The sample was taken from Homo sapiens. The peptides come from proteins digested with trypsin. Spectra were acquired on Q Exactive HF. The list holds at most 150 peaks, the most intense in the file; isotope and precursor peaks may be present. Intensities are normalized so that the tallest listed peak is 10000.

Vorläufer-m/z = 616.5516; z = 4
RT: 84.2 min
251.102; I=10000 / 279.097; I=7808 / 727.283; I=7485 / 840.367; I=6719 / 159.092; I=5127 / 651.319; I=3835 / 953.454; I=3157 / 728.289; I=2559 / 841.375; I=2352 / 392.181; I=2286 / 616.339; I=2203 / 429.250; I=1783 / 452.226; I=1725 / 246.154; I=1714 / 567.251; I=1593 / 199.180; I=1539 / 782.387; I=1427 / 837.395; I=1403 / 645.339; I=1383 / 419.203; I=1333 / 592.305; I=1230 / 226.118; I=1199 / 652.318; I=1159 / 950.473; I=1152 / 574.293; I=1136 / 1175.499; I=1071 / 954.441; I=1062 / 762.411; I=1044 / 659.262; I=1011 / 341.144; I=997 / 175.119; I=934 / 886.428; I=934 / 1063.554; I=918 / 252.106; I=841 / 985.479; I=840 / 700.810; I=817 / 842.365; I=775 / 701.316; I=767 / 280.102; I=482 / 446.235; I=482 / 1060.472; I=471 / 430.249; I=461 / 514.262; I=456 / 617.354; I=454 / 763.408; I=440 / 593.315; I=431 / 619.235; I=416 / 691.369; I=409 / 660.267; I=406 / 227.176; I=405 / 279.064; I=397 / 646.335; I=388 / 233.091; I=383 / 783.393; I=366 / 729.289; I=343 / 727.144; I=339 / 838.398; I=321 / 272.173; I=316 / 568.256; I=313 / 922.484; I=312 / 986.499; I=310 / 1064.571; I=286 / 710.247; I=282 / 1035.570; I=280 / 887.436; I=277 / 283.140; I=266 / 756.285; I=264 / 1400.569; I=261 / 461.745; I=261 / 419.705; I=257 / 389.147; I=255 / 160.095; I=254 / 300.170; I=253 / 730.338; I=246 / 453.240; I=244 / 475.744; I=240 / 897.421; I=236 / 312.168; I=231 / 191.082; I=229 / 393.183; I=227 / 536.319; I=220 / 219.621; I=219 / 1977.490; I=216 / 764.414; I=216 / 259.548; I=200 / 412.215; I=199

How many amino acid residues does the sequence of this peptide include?
Residues: 20.

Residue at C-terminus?
The residue is arginine (R).

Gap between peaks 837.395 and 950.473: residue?
For a gap of 113.078, the match is leucine or isoleucine (L/I), with residue mass 113.084.

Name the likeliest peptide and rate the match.
DEIRHWILPQDYDHAQAEAR
Estimated confidence: near certain

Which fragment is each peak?
175.119 is y1, 246.154 is y2, 446.235 is y4, 574.293 is y5, 645.339 is y6, 782.387 is y7, 897.421 is y8, 1060.472 is y9, 1175.499 is y10, 700.810 is y12²⁺, 514.262 is b4, 651.319 is b5, 837.395 is b6, 419.203 is b6²⁺, 950.473 is b7, 475.744 is b7²⁺, 1063.554 is b8, 922.484 is a7, 1035.570 is a8, 341.144 is int(PQD), 619.235 is int(PQDYD), 159.092 is Imm-W, 160.095 is Imm-W isotope, 419.705 is b6²⁺ isotope, 652.318 is b5 isotope, 701.316 is y12²⁺ isotope, 783.393 is y7 isotope, 838.398 is b6 isotope

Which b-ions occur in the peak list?
b4, b5, b6, b7 and b8.

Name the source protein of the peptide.
Reticulocalbin-1 (RCN1, Q15293), residues 267 to 286.

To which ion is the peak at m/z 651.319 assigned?
The peak at m/z 651.319 belongs to b5, i.e. the first 5 residues (DEIRH), charge 1+.